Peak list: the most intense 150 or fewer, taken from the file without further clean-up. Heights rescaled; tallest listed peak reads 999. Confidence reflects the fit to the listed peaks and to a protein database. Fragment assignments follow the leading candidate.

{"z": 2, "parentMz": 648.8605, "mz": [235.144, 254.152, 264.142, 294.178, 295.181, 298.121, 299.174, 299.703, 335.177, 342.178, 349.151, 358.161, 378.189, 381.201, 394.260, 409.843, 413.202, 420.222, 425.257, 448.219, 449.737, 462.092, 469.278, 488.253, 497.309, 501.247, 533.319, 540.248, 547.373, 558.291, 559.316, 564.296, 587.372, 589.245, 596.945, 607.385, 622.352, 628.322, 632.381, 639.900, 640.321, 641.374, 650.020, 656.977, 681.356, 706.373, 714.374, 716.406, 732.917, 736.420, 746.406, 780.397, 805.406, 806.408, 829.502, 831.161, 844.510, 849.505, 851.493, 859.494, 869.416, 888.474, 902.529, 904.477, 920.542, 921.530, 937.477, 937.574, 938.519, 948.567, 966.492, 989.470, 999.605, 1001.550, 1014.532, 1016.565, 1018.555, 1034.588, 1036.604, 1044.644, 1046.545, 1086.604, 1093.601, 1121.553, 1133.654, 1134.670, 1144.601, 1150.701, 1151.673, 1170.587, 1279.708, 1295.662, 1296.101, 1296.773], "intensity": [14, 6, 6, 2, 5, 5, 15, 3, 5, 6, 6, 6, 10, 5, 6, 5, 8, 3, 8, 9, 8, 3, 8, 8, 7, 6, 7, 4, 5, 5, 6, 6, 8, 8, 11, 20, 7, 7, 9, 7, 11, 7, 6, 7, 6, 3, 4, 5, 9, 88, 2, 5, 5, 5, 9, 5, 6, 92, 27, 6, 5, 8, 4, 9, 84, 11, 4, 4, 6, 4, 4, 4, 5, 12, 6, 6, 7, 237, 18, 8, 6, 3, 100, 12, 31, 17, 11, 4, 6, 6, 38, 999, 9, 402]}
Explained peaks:
235.144,a2
294.178,y2
420.222,a4
425.257,y6++
448.219,b4
607.385,y4
736.420,y5
849.505,y6
902.529,y7-H2O
904.477,b7
920.542,y7
1016.565,y8-H2O
1034.588,y8
1133.654,y9
Top candidate: YVNAIEK(+86.04)VFK
Assignment confidence: 75%
Also possible: YVNAIEKVFK(+86.04), probability 15%
Protein match: Glutamate dehydrogenase 1, mitochondrial (Glud1, P26443)
Location: 539-548

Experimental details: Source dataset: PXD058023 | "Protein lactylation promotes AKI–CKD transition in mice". Biological source: Mus musculus. Recorded for this sample: material: kidney. Cleaved with trypsin. Instrument: timsTOF Pro. Where isotope peaks gave a fragment's charge, it was converted to its singly charged m/z.